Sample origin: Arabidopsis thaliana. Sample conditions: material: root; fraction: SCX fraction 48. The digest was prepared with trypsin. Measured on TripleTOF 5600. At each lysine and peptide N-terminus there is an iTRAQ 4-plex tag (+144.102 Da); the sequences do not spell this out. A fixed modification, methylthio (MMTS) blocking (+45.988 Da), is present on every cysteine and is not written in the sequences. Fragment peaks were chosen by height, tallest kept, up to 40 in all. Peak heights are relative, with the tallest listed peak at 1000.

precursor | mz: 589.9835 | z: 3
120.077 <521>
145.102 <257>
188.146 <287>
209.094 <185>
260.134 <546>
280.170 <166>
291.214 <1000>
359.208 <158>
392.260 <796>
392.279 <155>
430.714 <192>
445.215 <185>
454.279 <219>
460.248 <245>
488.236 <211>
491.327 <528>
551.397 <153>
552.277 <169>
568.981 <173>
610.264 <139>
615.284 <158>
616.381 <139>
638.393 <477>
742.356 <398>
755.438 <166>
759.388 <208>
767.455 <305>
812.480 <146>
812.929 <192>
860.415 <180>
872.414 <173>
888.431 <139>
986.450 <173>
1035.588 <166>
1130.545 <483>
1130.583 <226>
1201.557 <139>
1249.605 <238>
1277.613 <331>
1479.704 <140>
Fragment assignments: 260.134 = b1, 291.214 = y1, 359.208 = b2, 392.260 = y2, 460.248 = a3, 491.327 = y3, 638.393 = y4, 742.356 = b5-NH3, 759.388 = b5, 767.455 = y5, 888.431 = b6, 1130.545 = b8, 1277.613 = b9
Peptide call: DVERDEIEFVTK
Confidence in the match: near certain, 99%
Mods: only the fixed ones | Elemental formula: C72[13C]6H126N18[15N]2O26 | Calculated mass: 1766.9294 Da | Precursor mass error: -0.4 ppm | Bond coverage: 9 of 11 | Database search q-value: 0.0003 | Order taken from the database: E3-D5